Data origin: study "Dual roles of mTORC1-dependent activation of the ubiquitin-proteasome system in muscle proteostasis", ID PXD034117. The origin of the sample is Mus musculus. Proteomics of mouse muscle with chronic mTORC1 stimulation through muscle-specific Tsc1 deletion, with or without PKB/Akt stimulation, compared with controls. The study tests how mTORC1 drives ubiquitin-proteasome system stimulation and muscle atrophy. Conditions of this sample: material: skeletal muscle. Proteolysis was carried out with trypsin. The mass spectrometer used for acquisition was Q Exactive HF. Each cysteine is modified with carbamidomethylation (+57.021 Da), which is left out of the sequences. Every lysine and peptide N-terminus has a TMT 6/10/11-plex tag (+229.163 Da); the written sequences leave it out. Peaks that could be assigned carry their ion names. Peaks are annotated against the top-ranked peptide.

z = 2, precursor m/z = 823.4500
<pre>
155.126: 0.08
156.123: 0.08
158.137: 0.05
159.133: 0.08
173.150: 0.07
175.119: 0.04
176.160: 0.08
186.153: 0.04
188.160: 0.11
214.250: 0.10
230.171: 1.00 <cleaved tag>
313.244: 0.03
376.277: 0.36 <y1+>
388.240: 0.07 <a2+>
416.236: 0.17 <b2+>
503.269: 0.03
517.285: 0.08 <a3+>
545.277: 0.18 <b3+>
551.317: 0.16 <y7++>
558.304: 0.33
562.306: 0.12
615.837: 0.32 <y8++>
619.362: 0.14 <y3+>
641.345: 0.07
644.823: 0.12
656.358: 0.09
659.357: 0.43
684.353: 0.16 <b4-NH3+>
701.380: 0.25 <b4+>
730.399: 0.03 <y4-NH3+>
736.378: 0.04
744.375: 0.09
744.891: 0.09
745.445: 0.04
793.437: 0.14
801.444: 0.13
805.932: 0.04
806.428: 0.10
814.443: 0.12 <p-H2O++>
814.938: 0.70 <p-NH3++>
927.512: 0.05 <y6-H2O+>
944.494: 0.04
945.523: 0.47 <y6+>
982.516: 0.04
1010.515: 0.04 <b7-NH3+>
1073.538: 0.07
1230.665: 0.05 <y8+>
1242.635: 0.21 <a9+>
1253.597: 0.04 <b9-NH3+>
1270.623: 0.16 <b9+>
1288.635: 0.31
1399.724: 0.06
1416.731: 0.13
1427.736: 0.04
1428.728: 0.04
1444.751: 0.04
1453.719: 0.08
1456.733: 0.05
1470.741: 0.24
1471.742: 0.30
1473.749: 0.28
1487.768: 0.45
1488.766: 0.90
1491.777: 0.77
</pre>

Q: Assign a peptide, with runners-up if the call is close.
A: GEERPTQNEK
Probability: 99%
Runners-up: -

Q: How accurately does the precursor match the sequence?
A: Since the calculated m/z is 823.4491, the error works out to +1.1 ppm.